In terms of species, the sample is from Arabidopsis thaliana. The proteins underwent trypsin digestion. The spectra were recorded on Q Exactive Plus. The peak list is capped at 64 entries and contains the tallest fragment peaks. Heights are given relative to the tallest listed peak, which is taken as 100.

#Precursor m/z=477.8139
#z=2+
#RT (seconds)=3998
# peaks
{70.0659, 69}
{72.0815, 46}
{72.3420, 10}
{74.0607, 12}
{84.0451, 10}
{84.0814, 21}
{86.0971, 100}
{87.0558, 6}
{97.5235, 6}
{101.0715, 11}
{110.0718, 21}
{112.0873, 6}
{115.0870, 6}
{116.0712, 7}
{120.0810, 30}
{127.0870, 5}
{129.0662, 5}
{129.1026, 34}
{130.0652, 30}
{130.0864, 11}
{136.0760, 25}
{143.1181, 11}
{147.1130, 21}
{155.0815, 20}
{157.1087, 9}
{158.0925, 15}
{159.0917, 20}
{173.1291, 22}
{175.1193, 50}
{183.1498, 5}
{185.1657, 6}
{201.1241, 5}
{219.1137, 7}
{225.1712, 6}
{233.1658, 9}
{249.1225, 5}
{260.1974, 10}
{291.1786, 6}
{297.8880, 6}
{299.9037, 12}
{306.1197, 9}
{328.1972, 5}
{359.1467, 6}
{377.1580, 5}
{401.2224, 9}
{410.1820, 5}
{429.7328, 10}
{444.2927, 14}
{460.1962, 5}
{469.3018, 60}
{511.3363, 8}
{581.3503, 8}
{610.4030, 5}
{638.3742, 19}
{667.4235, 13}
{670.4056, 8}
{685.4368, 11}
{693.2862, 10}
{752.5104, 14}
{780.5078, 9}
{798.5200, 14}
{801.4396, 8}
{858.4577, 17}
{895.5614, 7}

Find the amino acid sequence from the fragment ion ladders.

Precursor record: m/z 477.8139 | charge 2+ | neutral mass 953.613 Da.

Starting from water plus a proton (19.018), the y series reads from the C-terminus:
y1 175.1193: +156.1015 = R
y(n) 444.2927: +269.1734 = a gap that fits L/I + R (order open)
y(n) 685.4368: +241.1441 = a gap that fits L/I + Q (order open)
y(n) 798.5200: +113.0832 = L/I
Last y -> MH+ (whole peptide): 156.10 = R

b series read N-terminus first; origin at a proton (1.007):
b(n) 511.3363: +510.3290 = a stretch of undetermined residues
b(n) 610.4030: +99.0667 = V
b(n) 667.4235: +57.0205 = G
b(n) 780.5078: +113.0843 = L/I
Gap between the last b ion and the whole peptide (MH+, less water): 156.10 = R

What the steps support is RL<gap 241.1441>VGLR; they leave the rest open. L = Leu or Ile.

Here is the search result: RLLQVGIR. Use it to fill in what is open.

241.1441 Da is LQ, whose residues add up to 241.143.
The peptide's calculated mass is 953.613 Da.

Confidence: 99%
Ions assigned:
72.0815 → imm. V
84.0451 → imm. Q-NH3
86.0971 → imm. L/I
101.0715 → imm. Q
112.0873 → imm. R-NH3
157.1087 → y1-H2O
158.0925 → y1-NH3
175.1193 → y1
328.1972 → y3-NH3
444.2927 → y4
469.3018 → precursor-NH3^2
511.3363 → b4
610.4030 → b5
667.4235 → b6
685.4368 → y6
752.5104 → a7
780.5078 → b7
798.5200 → y7